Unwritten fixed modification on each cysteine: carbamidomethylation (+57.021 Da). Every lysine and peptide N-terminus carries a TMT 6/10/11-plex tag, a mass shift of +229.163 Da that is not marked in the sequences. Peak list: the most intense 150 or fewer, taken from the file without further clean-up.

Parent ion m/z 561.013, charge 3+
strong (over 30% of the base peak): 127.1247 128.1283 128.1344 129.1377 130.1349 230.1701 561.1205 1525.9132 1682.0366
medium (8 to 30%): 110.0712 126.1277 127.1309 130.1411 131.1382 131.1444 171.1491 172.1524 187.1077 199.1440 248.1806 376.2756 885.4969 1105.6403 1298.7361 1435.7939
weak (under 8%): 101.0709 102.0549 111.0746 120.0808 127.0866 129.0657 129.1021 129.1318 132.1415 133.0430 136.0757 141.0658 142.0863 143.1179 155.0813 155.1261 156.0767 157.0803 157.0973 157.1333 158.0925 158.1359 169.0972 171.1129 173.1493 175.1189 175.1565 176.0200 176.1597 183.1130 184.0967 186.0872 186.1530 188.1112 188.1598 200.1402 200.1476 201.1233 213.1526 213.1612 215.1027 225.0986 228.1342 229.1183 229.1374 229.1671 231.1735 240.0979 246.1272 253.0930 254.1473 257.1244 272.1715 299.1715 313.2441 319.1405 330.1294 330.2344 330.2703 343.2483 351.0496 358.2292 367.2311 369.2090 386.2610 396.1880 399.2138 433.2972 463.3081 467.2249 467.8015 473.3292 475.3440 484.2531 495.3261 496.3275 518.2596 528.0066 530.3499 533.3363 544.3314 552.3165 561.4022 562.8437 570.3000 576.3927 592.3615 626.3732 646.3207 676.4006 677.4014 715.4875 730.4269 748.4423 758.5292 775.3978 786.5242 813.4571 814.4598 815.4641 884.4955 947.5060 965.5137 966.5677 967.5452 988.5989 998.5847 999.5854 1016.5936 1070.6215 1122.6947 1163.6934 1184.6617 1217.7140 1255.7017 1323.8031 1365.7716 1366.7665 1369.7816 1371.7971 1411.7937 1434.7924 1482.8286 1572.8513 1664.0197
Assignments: 101.07: immonium Q | 120.08: immonium F | 126.13: reporter ion | 127.12: reporter ion | 127.13: reporter ion | 128.13: reporter ion | 128.13: reporter ion | 129.13: reporter ion | 129.14: reporter ion | 130.13: reporter ion | 130.14: reporter ion | 131.14: reporter ion | 131.14: reporter ion | 132.14: reporter ion isotope | 230.17: intact tag | 231.17: intact tag isotope | 330.23: a(1) | 358.23: b(1) | 376.28: y(1) | 463.31: y(2) | 576.39: y(3) | 715.49: b(2) | 730.43: y(5)-H2O | 748.44: y(5) | 758.53: a(3) | 786.52: b(3) | 1105.64: b(6) | 1323.80: y(8)
Assignment: QKAFGDLSK (confidence 90%)
Matched intensity: 49%
Bonds covered: 7 of 8
Source protein: Polypeptide N-acetylgalactosaminyltransferase 3 (GALNT3, Q14435)
Organism: Homo sapiens
Observed mass: 1680.017 Da
Stretches of unproven order: G5-D6

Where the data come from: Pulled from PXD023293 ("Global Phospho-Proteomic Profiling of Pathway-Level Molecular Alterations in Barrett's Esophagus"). The analysed material came from Homo sapiens. Conditions of this sample: material: esophageal biopsy; multiplexed: Barrett's esophagus, paired adjacent normal and non-Barrett's control biopsies. Peptides were produced with trypsin as the protease. What were the spectra measured on? Q Exactive HF-X. Fragments with a clear isotope pattern were recalculated as singly charged ions.